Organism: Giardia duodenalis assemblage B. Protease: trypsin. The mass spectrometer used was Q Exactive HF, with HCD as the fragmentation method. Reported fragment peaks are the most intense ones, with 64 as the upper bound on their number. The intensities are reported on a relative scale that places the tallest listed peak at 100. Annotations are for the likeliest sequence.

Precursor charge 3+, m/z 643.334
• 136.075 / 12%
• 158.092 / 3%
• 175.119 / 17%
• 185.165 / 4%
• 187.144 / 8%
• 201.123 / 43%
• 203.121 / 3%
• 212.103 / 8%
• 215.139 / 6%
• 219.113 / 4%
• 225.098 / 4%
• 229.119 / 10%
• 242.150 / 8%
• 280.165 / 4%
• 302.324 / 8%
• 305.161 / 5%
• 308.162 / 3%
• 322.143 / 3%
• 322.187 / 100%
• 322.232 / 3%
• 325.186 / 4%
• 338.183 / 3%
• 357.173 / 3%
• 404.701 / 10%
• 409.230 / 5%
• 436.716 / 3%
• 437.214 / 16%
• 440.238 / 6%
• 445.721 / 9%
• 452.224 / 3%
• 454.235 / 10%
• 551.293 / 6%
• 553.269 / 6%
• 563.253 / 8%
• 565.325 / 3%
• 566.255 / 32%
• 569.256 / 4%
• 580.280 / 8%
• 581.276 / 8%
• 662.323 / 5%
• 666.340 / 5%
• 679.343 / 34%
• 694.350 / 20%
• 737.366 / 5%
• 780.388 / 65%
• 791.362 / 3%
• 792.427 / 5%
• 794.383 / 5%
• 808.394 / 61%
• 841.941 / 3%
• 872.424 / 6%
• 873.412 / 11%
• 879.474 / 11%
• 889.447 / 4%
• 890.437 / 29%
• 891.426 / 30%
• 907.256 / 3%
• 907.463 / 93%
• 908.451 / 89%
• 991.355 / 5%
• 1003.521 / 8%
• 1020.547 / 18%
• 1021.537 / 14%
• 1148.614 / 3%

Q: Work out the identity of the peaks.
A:
y1	175.119
y2	322.187
y3	437.214
y3 2+	219.113
y4	566.255
y5	679.343
y6	780.388
y7	908.451
y8	1021.537
b2	229.119
b3	357.173
b5	581.276
b6	694.350
b7	808.394
b7 2+	404.701
b8	907.463
b8 2+	454.235
b9	1020.547
b10	1148.614
y1-NH3	158.092
y2-NH3	305.161
y5-NH3	662.323
y7-NH3	891.426
y14-NH3 2+	841.941
b5-H2O	563.253
b7-NH3	791.362
b8-H2O	889.447
b8-NH3	890.437
b8-NH3 2+	445.721
b9-NH3	1003.521
a2	201.123
a5	553.269
a8	879.474
internal TL-CO	187.144
internal TL	215.139
internal SH	225.098
internal IQ	242.150
internal SHL	338.183
internal SHLN	452.224

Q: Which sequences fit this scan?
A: DIQSHLNVIQTLEDFR [very strong]

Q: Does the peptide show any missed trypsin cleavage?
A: It has none.

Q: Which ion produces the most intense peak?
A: m/z 322.187 represents y2, namely the last 2 residues (FR), charge 1+.

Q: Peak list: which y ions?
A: y1, y2, y3, y4, y5, y6, y7 and y8.

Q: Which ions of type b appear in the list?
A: b2, b3, b5, b6, b7, b8, b9 and b10.